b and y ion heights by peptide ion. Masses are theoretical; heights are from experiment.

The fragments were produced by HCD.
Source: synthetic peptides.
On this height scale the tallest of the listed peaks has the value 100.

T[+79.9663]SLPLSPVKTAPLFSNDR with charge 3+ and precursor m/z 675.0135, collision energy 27
175.119 1 y1
269.053 2 b2
382.137 8 b3
424.717 21 y7^2
491.221 5 y4
574.807 11 y10^2
638.289 12 y5
672.867 9 y12^2
716.383 17 y13^2
751.373 4 y6
772.925 3 y14^2
821.452 100 y15^2
848.426 47 y7
877.994 4 y16^2
919.463 4 y8
921.510 5 y17^2
1020.511 4 y9
1175.607 4 b11

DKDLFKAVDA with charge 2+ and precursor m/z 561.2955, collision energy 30
205.082 100 y2
244.129 53 b2
304.150 14 y3
359.156 55 b3
374.205 6 b6^2
409.724 12 b7^2
459.258 35 b8^2
472.240 30 b4
503.282 47 y5
503.782 42 y9^2
516.772 91 b9^2
619.309 24 b5
650.351 64 y6
747.404 20 b6
763.435 36 y7
818.441 29 b7
878.462 100 y8
917.509 48 b8
1032.536 9 b9

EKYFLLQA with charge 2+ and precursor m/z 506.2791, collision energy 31
218.114 100 y2
258.145 39 b2
331.198 18 y3
421.208 20 b3
568.277 33 b4
681.361 88 b5
794.445 53 b6

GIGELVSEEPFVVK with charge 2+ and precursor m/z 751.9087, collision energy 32
147.113 12 y1
171.113 25 b2
228.134 25 b3
246.181 17 y2
345.250 12 y3
357.177 39 b4
470.261 13 b5
492.318 3 y4
569.329 5 b6
589.371 63 y5
638.345 2 y11^2
656.361 2 b7
718.413 15 y6
847.456 16 y7
934.488 100 y8
1033.556 54 y9
1146.641 24 y10
1275.683 2 y11
1332.705 9 y12

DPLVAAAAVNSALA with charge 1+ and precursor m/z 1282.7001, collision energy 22
425.239 4 b4
496.277 5 b5
567.314 16 b6
638.351 44 b7
645.357 3 y7
709.388 83 b8
716.394 4 y8
787.431 3 y9
808.456 100 b9
858.468 5 y10
922.499 24 b10
1009.531 34 b11
1080.568 37 b12
1193.652 62 b13

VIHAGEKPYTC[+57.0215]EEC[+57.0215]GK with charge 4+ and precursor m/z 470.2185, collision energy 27
147.113 47 y1
204.134 31 y2
213.160 9 b2
350.219 27 b3
364.165 67 y3
366.198 11 b10^3
391.644 10 y6^2
416.737 12 b8^2
421.256 16 b4
442.168 4 y7^2
478.277 5 b5
493.208 86 y4
498.269 31 b9^2
548.793 43 b10^2
555.905 33 y14^3
572.226 7 y9^2
577.920 5 b15^3
593.599 100 y15^3
607.320 17 b6
622.250 71 y5
628.808 47 b11^2
693.330 17 b12^2
729.305 6 y12^2
757.851 4 b13^2
764.824 18 y13^2
782.281 24 y6

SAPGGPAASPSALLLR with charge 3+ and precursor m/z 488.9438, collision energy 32
159.076 38 b2
175.119 26 y1
256.129 3 b3
257.689 8 y4^2
288.203 28 y2
293.208 3 y5^2
385.250 9 y7^2
401.287 74 y3
514.371 66 y4
538.262 1 b7
585.408 45 y5
653.878 12 y14^2
672.440 100 y6
769.493 14 y7
856.525 7 y8
927.562 7 y9
998.599 3 y10
1095.652 3 y11

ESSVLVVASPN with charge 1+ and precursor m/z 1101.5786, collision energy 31
217.082 8 b2
230.114 100 y2
304.114 11 b3
317.146 41 y3
403.182 43 b4
487.251 16 y5
516.266 83 b5
615.335 81 b6
714.403 24 b7
785.440 16 b8
872.472 9 b9

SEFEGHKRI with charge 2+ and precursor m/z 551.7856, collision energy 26
217.082 38 b2
288.203 11 y2
364.150 12 b3
370.214 10 y6^2
416.298 13 y3
443.748 100 y7^2
486.238 26 b8^2
508.270 12 y8^2
610.378 40 y5
687.273 14 b6
739.421 25 y6
815.368 13 b7
886.489 39 y7

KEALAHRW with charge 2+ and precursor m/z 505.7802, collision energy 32
258.145 10 b2
361.198 14 y2
403.735 8 b7^2
498.257 19 y3
513.303 8 b5
569.294 40 y4
682.378 37 y5
753.415 100 y6
882.458 80 y7

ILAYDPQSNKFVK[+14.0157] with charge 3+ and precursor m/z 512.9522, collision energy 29
161.128 4 y1
227.175 18 b2
260.197 1 y2
298.213 2 b3
407.265 2 y3
432.751 1 y7^2
481.277 100 y8^2
535.360 1 y4
538.790 21 y9^2
620.322 18 y10^2
649.403 2 y5
655.841 71 y11^2
712.383 23 y12^2
736.435 8 y6
864.494 3 y7
961.547 24 y8
1076.573 7 y9
1239.637 1 y10

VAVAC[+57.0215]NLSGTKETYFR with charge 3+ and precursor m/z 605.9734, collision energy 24
171.113 31 b2
270.181 9 b3
341.218 3 b4
501.249 2 b5
544.772 3 y9^2
601.314 2 y10^2
658.336 7 y11^2
715.341 2 y5
738.351 42 y12^2
773.870 100 y13^2
823.404 98 y14^2
858.922 34 y15^2
1088.537 4 y9

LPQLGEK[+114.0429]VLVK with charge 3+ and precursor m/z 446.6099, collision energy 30
147.113 72 y1
211.144 12 b2
246.181 42 y2
339.203 34 b3
350.739 4 y5^2
359.265 33 y3
415.261 9 y6^2
443.771 6 y7^2
452.287 8 b4
458.334 32 y4
490.282 7 b8^2
500.313 5 y8^2
509.308 5 b5
596.358 4 b10^2
612.869 100 y10^2
638.351 9 b6
700.472 11 y5
829.514 10 y6
880.489 6 b7
886.536 26 y7
979.557 13 b8
999.620 36 y8

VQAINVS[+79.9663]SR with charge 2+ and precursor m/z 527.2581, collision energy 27
175.119 38 y1
228.134 100 b2
262.151 12 y2
299.171 53 b3
412.255 4 b4
429.149 10 y3
477.724 11 y8^2
526.298 3 b5
642.261 21 y5
755.345 19 y6
826.382 70 y7